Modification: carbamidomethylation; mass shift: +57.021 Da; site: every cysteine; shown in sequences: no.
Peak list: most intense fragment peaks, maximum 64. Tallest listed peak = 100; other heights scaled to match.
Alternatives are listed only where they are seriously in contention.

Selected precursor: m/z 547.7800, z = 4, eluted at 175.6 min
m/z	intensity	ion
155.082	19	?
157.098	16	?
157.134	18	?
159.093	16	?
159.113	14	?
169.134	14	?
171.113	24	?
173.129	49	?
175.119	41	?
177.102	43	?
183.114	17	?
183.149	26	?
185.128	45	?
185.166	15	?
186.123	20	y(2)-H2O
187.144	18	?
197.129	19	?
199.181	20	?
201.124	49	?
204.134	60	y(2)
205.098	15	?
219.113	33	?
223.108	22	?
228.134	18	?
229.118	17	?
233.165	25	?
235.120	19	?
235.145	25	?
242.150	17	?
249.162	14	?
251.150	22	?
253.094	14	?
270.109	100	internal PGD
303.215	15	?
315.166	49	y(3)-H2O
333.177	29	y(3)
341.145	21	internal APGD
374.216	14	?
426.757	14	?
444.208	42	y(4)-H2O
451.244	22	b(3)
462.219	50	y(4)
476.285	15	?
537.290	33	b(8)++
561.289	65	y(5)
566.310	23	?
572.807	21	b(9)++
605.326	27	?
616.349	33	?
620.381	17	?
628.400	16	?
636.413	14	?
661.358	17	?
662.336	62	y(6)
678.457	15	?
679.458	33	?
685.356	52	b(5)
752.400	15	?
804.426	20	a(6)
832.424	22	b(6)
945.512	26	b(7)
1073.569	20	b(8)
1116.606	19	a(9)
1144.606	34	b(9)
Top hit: FFRPHFLQAPGDLTVQ[Deamidated]EGK (confidence 0.90)
Modified residues: deamidation on Q16
Formula: C102H150N26O28
Source protein: Palladin (PALLD, Q8WX93)
Species: Homo sapiens
Residues the ladder does not order: F1-R3, P4-H5, P10-L13, G18-K19

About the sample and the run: Organism(s): Homo sapiens. Primary stromal cell lysates mixed with a heavy SILAC spike-in standard, digested, fractionated into about 6 fractions and analysed by LC-MS/MS on a Q Exactive Orbitrap. Recorded for this sample: material: eutopic endometrial stromal cells; clinical group: control (no endometriosis); method: SILAC spike-in standard, Q Exactive LC-MS/MS. Protease used: trypsin. Tandem mass spectra were obtained by HCD.